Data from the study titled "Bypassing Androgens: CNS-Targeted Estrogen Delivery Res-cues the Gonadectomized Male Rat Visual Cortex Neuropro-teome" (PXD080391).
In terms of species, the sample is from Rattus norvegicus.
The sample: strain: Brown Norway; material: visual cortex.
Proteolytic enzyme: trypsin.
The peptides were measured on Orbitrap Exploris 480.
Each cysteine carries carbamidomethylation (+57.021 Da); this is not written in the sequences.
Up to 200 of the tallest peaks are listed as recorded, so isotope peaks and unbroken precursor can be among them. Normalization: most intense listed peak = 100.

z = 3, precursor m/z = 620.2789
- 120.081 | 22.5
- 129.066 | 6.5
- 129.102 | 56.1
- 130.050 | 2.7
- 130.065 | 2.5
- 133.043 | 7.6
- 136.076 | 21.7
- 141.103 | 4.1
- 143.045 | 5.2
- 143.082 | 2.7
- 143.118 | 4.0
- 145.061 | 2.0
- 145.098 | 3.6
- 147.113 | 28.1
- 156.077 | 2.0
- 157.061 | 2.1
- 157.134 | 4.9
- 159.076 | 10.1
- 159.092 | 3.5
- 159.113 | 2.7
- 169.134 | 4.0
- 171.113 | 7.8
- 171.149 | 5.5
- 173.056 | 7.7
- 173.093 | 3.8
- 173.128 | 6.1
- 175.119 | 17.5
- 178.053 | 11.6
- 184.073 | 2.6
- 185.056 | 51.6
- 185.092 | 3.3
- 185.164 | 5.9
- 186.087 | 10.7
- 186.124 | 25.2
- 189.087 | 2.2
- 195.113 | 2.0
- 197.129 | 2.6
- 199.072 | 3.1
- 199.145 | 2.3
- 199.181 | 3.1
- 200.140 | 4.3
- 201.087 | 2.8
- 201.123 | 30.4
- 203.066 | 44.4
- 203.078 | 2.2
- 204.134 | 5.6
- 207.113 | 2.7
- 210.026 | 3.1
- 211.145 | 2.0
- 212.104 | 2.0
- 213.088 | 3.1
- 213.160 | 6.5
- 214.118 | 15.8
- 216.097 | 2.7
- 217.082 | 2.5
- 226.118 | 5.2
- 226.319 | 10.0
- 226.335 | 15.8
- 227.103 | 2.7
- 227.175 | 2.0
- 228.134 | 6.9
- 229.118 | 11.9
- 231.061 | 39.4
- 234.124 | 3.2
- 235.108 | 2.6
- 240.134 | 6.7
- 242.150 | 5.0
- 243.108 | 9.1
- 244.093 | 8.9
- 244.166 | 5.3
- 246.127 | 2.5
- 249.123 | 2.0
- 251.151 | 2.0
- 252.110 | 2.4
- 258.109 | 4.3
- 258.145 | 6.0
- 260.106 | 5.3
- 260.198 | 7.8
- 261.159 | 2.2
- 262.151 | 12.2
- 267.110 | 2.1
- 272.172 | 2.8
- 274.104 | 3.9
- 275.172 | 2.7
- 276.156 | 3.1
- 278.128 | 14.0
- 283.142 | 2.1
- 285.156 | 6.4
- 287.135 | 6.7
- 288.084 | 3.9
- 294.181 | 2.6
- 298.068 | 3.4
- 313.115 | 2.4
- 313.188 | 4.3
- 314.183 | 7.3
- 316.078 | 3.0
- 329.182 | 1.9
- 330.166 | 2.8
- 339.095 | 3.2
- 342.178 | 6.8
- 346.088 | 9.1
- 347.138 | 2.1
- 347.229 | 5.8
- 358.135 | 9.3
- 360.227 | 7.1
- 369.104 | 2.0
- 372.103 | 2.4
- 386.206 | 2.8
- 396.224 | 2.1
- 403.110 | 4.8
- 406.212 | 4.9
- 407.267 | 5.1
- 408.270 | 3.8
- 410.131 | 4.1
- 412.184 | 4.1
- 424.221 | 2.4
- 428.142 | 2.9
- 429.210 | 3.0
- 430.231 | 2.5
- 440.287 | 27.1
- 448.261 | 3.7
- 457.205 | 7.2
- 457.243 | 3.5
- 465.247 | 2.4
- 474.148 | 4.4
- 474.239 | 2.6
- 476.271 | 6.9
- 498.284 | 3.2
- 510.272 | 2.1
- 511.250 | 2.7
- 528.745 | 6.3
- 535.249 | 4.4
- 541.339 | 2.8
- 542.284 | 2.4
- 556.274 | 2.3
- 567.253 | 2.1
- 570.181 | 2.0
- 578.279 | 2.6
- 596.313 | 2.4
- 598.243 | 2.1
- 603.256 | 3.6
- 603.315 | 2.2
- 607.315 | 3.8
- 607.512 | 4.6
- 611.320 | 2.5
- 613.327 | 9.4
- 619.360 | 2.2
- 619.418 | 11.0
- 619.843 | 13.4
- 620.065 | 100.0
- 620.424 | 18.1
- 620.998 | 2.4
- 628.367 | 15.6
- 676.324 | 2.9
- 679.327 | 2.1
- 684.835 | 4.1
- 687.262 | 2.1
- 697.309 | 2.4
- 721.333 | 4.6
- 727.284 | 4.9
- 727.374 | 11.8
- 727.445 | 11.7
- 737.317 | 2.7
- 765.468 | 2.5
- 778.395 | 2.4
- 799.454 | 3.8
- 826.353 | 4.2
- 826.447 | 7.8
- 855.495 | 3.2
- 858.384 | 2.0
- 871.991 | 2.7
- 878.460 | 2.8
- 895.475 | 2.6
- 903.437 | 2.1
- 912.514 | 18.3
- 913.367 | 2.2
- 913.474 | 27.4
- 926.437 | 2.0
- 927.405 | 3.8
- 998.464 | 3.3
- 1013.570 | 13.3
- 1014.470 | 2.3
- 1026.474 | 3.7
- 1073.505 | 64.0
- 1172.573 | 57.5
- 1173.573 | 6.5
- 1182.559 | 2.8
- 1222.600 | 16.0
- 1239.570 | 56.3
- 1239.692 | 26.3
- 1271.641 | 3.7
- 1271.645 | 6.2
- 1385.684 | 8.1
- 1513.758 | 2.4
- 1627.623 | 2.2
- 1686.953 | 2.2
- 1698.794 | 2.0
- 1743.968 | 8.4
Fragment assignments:
m/z 147.113: y1
m/z 260.198: y2
m/z 347.229: y3
m/z 476.271: y4
m/z 613.327: y5
m/z 727.374: y6
m/z 826.447: y7
m/z 913.474: y8
m/z 457.243: y8²⁺
m/z 1073.505: y9
m/z 1172.573: y10
m/z 1271.641: y11
m/z 1385.684: y12
m/z 231.061: b2
m/z 346.088: b3
m/z 403.110: b4
m/z 474.148: b5
m/z 687.262: b7
m/z 129.102: y1-H2O
m/z 528.745: y9-NH3²⁺
m/z 578.279: y10-NH3²⁺
m/z 684.835: y12-NH3²⁺
m/z 570.181: b6-H2O
m/z 203.066: a2
m/z 243.108: int GAN
m/z 244.093: int DGA
m/z 285.156: int ANV
m/z 288.084: int DDG
m/z 313.188: int NVV
m/z 330.166: int ESL
m/z 342.178: int GANV
m/z 347.138: int VCS
m/z 358.135: int DGAN
m/z 133.043: immonium C(cam)
m/z 1173.573: y10 isotope
Putative peptide: DDDGANVVCSVNHESLK
P(correct): 0.99
Precursor mass error: -0.8 ppm
Share of listed intensity explained: 31%
Bonds covered: 15 of 16
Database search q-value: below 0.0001
Measured neutral mass: 1857.815 Da
Order taken from the database: none